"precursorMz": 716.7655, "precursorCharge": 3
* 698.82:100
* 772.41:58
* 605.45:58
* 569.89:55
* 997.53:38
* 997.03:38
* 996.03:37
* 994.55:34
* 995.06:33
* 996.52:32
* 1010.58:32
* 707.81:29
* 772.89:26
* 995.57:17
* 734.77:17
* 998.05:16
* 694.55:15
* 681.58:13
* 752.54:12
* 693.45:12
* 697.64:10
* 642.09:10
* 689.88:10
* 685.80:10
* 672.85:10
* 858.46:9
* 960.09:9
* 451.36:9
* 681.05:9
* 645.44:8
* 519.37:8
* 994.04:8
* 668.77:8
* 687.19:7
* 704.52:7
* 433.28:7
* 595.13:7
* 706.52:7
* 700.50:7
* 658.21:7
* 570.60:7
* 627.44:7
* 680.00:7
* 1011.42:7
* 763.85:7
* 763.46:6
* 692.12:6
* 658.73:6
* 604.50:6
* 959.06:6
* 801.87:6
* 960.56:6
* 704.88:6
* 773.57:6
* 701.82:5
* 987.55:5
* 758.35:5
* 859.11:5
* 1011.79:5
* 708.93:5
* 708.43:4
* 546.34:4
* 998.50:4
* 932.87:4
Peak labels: y1 451.36, y4 2+ 519.37, b2 546.34, y5 2+ 569.89, y3 605.45, b3 645.44, y8 2+ 752.54, b8 2+ 772.41, y10 2+ 858.46, b6 1010.58, b6 M+1 1011.42
Ranking:
1. (tmtpro)-QLVSYDTK(tmtpro)PGK(tmtpro) 0.99
Molecular formula: C79[13C]21H165N17[15N]6O27 | Theoretical neutral mass: 2147.2772 Da | Precursor error: -1.2 ppm | Share of listed intensity explained: 27% | Backbone bonds with an ion: 7 of 10 | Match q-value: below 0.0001 | Taxon: Streptomyces formicae | Observed mass: 2147.275 Da | Order taken from the database: S4-D6, P9-G10

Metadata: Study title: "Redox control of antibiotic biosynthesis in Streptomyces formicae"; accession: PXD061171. The biological material was derived from Streptomyces formicae. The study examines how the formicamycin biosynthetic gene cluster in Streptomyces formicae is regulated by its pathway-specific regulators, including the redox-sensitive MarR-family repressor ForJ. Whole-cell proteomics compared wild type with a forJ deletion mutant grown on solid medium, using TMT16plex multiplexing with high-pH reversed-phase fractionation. Sample conditions: material: whole-cell biomass; medium: SFM agar; time: 5 days growth. Proteins were digested with trypsin. MS2 spectra: CID, acquired on Orbitrap Eclipse. Fragment masses are of low resolution, good to about 0.5 m/z.